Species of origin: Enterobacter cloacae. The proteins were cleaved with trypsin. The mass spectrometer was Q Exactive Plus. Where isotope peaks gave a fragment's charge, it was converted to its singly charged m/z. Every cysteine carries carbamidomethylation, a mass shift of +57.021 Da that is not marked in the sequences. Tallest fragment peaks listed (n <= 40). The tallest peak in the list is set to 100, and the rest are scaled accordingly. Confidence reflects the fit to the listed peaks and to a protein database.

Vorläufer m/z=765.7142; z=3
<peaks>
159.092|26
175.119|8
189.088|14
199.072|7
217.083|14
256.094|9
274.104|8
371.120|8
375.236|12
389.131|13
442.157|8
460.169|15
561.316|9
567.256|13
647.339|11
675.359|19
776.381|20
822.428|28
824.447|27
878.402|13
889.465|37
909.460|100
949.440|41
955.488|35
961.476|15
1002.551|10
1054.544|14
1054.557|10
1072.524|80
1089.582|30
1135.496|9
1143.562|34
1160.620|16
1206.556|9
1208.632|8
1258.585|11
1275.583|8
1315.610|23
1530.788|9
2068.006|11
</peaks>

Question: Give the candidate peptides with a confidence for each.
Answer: VQHSDPVDAWASIIEDADKAK (confidence 0.99)

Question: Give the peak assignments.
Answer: y6 = 647.339, y7 = 776.381, y8 = 889.465, y9 = 1002.551, y10 = 1089.582, y11 = 1160.620, y19 = 2068.006, b5 = 567.256, b8 = 878.402, b9 = 949.440, b11 = 1206.556, b12-H2O = 1275.583, W immonium = 159.092

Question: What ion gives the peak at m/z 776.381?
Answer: At m/z 776.381: y7, corresponding to the last 7 residues (EDADKAK), charge 1+.

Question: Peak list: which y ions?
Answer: y6, y7, y8, y9, y10, y11 and y19.